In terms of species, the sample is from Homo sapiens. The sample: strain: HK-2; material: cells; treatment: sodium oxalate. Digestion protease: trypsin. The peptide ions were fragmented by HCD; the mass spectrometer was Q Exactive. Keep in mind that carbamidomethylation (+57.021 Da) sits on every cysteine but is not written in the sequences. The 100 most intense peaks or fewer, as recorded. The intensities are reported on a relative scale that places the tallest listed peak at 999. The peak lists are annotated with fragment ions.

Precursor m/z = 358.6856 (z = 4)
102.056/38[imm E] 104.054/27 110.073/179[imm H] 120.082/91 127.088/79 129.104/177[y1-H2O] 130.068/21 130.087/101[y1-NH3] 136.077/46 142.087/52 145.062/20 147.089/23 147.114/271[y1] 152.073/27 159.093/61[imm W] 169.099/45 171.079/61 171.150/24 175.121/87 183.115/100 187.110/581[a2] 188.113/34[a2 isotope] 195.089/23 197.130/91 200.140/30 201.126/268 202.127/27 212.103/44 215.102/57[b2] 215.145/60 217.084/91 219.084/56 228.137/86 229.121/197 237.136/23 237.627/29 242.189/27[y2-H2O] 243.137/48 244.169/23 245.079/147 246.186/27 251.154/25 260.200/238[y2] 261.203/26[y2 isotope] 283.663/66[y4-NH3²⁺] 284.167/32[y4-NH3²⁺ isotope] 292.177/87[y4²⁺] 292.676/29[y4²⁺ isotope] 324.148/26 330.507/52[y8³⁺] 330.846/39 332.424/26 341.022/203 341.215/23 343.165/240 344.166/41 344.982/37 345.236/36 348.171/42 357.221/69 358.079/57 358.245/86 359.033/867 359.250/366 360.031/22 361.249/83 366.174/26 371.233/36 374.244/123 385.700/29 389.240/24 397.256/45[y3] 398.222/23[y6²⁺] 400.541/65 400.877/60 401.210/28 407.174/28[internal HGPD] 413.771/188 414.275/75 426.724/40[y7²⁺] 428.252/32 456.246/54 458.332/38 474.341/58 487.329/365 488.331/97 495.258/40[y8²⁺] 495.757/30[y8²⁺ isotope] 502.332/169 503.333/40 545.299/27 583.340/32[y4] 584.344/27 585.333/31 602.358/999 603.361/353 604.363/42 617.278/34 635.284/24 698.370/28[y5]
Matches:
  DVEVHGPDWHLK [0.99]
Theoretical neutral mass: 1430.6943 Da
Precursor mass error: +13.3 ppm
Matched intensity: 24%
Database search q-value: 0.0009
Source protein: Neuroblast differentiation-associated protein AHNAK (AHNAK, Q09666)
Location: 1498-1509
Organism: Homo sapiens
Observed mass: 1430.713 Da